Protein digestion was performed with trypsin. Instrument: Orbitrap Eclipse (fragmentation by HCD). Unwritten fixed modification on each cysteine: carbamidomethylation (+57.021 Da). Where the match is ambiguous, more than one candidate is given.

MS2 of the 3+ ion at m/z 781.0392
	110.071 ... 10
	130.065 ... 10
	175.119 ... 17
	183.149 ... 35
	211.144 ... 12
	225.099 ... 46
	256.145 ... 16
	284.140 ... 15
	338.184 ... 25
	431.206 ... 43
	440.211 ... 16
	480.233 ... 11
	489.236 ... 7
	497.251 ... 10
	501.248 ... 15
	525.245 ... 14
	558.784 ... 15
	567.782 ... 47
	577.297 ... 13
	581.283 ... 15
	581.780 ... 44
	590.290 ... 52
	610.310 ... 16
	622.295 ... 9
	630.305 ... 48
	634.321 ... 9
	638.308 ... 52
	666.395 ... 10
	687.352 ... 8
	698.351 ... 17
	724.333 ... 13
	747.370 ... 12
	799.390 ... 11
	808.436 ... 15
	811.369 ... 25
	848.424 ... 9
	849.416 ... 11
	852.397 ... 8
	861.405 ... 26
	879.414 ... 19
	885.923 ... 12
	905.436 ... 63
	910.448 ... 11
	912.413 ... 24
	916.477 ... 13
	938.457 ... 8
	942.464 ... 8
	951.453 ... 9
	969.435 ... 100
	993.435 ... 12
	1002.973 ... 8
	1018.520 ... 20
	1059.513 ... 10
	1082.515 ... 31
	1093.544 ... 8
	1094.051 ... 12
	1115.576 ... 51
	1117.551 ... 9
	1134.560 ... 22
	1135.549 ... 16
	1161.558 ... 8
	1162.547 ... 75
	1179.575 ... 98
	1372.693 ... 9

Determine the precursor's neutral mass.
2340.096 Da = 3 × (m/z − 1.00728).

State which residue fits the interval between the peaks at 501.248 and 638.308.
Peak-to-peak difference 137.060; matches histidine (H), residue mass 137.059.

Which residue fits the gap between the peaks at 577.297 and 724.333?
Between the peaks lies a gap of 147.036, matching methionine (M) with oxidation, for which the residue mass is 147.035.

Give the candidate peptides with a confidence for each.
SHLYHPGSPWPIGTSM(+15.99)SLSDR
Estimated probability: 0.99

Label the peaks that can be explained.
imm(H) (110.071), y1 (175.119), int PI-CO (183.149), int PI (211.144), b2 (225.099), int PW-CO (256.145), int PW (284.140), b3 (338.184), b8-H2O++ (431.206), b8++ (440.211), b4 (501.248), int PGSPW (525.245), y5 (577.297), y11-H2O++ (581.283), b10++ (581.780), y11++ (590.290), a5 (610.310), b11++ (630.305), b5 (638.308), y6 (724.333), y7-CH4SO (747.370), y7 (811.369), b8-H2O (861.405), b8 (879.414), y9-CH4SO (905.436), y8 (912.413), y9 (969.435), y10-CH4SO (1018.520), y10 (1082.515), y11-CH4SO (1115.576), a10 (1134.560), y11-H2O (1161.558), b10 (1162.547), y11 (1179.575), b12 (1372.693)

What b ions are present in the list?
b2, b3, b4, b5, b8, b10, b11 and b12.

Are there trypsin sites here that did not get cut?
None.